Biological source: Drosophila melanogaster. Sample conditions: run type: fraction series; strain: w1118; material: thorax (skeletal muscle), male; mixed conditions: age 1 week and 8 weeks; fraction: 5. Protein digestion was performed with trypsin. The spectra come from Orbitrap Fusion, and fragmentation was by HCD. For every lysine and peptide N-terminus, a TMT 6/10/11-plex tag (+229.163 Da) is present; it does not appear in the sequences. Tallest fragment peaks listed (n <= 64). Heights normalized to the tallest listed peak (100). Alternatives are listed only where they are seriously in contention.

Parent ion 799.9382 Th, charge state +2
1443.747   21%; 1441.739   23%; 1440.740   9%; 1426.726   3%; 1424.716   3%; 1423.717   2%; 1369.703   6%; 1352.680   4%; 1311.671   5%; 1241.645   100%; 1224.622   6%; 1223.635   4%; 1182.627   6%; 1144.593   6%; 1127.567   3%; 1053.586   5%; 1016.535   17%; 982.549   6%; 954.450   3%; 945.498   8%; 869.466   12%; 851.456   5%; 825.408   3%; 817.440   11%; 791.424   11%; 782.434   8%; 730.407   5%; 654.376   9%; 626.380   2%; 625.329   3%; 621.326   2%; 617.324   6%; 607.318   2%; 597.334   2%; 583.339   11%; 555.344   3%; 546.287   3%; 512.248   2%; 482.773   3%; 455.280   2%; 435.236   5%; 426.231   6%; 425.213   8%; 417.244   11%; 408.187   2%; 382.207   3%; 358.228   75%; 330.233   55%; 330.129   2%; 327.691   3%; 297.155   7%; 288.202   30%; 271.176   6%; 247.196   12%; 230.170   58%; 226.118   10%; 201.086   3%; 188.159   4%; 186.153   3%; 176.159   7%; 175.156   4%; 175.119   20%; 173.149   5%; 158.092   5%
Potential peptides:
  QPQAQSLAEELR (0.99)
Modifications: only the fixed ones
Explained intensity: 80%
Cleavages seen: 11 of 11
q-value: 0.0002
Order not fixed by the main ion series: none
Identified fragments: 175.119 y1 +R, 288.202 y2 +L, 417.244 y3 +E, 546.287 y4 +E, 617.324 y5 +A, 730.407 y6 +L, 817.440 y7 +S, 945.498 y8 +Q, 1016.535 y9 +A, 1144.593 y10 +Q, 1241.645 y11 +P, 621.326 y11++, 358.228 b1 +Q, 455.280 b2 +P, 583.339 b3 +Q, 654.376 b4 +A, 782.434 b5 +Q, 869.466 b6 +S, 982.549 b7 +L, 1053.586 b8 +A, 1182.627 b9 +E, 1311.671 b10 +E, 158.092 y1-NH3, 271.176 y2-NH3, 1127.567 y10-NH3, 1223.635 y11-H2O, 1224.622 y11-NH3, 851.456 b6-H2O, 330.233 a1, 555.344 a3, 626.380 a4, 791.424 precursor-NH3++, 201.086 int. AE, 226.118 int. PQ, 297.155 int. PQA, 330.129 int. AEE, 425.213 int. PQAQ, 512.248 int. PQAQS, 625.329 int. PQAQSL, 230.170 tag ion